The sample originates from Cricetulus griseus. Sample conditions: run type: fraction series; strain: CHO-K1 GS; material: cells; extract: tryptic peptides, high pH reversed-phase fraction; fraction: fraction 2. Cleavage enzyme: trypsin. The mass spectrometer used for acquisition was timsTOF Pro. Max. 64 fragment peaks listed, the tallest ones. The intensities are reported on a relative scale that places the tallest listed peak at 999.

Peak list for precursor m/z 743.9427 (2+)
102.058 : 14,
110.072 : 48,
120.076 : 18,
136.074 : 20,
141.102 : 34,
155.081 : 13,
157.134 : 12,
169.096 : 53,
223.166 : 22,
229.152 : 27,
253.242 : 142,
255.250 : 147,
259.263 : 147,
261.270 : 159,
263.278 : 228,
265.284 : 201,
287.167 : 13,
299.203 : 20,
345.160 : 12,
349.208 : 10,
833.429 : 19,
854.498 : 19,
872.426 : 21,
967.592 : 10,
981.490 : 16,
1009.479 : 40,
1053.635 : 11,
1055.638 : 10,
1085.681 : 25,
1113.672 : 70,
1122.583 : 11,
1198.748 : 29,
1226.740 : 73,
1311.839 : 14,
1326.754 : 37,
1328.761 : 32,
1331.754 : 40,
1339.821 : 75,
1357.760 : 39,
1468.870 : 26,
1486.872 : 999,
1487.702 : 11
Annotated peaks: y9 at 1053.64, b7 at 1113.67, b8 +L at 1226.74, b9 +L at 1339.82, b5-NH3 at 854.50, b6-NH3 at 967.59, a8 at 1198.75, a9 at 1311.84, parent at 1486.87
Possible peptides:
1) [TMTpro]-EIRPALELLE (65%)
Observed mass: 1485.871 Da